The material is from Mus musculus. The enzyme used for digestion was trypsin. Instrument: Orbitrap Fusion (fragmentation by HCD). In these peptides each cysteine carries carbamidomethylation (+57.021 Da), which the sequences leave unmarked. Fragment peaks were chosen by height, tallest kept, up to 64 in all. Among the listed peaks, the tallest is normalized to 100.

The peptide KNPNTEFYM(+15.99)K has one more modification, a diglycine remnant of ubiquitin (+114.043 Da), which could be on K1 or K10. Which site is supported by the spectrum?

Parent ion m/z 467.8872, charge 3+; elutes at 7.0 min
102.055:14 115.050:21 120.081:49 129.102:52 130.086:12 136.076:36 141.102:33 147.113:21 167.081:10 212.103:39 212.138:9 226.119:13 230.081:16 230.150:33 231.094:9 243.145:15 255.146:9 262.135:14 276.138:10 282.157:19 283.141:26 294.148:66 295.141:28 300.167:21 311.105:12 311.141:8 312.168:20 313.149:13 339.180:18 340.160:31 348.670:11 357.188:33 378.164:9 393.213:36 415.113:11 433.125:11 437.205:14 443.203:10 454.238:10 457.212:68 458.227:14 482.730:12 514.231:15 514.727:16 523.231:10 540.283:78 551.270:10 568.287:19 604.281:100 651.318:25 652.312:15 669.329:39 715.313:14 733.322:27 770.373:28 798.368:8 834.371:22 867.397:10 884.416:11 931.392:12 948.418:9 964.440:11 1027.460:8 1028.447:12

The modification resides on K1; written in full, K(+114.04)NPNTEFYM(+15.99)K. y2+ at 294.148, y3+ at 457.212 and y4+ at 604.281 can be explained by K1 but not by K10.

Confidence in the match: confident, 99%
What each peak is:
604.281 y4+
540.283 y4-CH4SO+
457.212 y3+
294.148 y2+
129.102 y1-H2O+
120.081 immonium F
669.329 b5+
212.103 internal-NP
136.076 immonium Y
393.213 y3-CH4SO+
357.188 b2+
230.150 y2-CH4SO+
340.160 b2-NH3+
295.141 internal-PNT-H2O
770.373 y6-CH4SO+
733.322 y5+
283.141 internal-FY-CO
651.318 b5-H2O+
834.371 y6+
147.113 y1+
568.287 b4+
339.180 b2-H2O+
514.727 y8-NH3++
514.231 y8-H2O++
102.055 immonium E
715.313 y5-H2O+
313.149 internal-PNT
311.105 internal-YM(+15.99)
1028.447 y8-NH3+
931.392 y7-NH3+
130.086 y1-NH3+
884.416 y7-CH4SO+
276.138 y2-H2O+
454.238 b3+
523.231 y8++
948.418 y7+
378.164 internal-TEF
311.141 internal-FY
798.368 b6+
1027.460 y8-H2O+